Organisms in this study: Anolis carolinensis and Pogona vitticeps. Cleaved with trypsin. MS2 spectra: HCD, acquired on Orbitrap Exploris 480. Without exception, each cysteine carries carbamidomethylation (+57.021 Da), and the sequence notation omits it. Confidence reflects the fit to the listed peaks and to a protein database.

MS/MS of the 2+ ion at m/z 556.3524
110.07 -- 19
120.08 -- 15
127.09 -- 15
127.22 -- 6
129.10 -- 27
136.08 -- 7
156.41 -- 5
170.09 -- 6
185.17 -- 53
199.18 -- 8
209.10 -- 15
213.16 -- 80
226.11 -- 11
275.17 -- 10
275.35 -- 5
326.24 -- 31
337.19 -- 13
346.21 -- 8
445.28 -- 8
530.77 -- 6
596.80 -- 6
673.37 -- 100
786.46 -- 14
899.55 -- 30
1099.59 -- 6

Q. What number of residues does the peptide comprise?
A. The peptide has 11 residues.

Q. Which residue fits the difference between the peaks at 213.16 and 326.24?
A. It works out to 113.08, which fits leucine or isoleucine (L/I) (residue mass 113.08).

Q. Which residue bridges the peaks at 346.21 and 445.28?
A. The gap equals 99.07 and corresponds to valine (V), which has a residue mass of 99.07.

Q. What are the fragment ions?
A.
ion	m/z
y7	673.37
b2	213.16
a2	185.17
b3	326.24
y9	899.55
y1-H2O	129.10
y8	786.46
y7^2+	337.19
y3	275.17
y5	445.28
y4	346.21

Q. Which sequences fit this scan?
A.
1. IVLIPMVAGAK | firm

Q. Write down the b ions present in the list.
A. b2 and b3.

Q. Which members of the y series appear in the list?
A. y3, y4, y5, y7, y8 and y9.